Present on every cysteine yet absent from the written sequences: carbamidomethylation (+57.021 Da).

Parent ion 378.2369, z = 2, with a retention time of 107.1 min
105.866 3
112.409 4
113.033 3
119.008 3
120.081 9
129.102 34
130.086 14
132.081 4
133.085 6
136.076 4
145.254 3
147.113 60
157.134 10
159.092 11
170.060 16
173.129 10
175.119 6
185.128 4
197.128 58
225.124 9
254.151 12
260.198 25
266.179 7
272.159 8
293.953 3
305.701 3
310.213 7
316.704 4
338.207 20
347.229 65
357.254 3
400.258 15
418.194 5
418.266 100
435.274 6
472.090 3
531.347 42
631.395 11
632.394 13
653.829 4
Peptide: [Gln->pyro-Glu]-QLLTGLK, 90%
PTMs: cyclisation to pyroglutamate on the N-terminus | Intensity explained: 66% | Cleavages seen: 4 of 6 | Organism: Saccharomyces cerevisiae | Precursor neutral mass: 754.459 Da | Order not shown by the fragments: Q1-L2, T4-G5
Annotation:
y(1)-H2O	129.10
y(1)-NH3	130.09
y(1)	147.11
a(2)	197.13
b(2)	225.12
int. LTG-H2O	254.15
y(2)	260.20
y(5)++	266.18
int. LTG	272.16
a(3)	310.21
b(3)	338.21
y(4)-H2O	400.26
y(4)	418.27
y(5)	531.35

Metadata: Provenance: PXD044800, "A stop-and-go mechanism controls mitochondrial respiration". The sample was sourced from Saccharomyces cerevisiae. Conditions of this sample: material: mitochondria. The peptides come from proteins digested with trypsin. For these measurements the instrument was Orbitrap Exploris 480.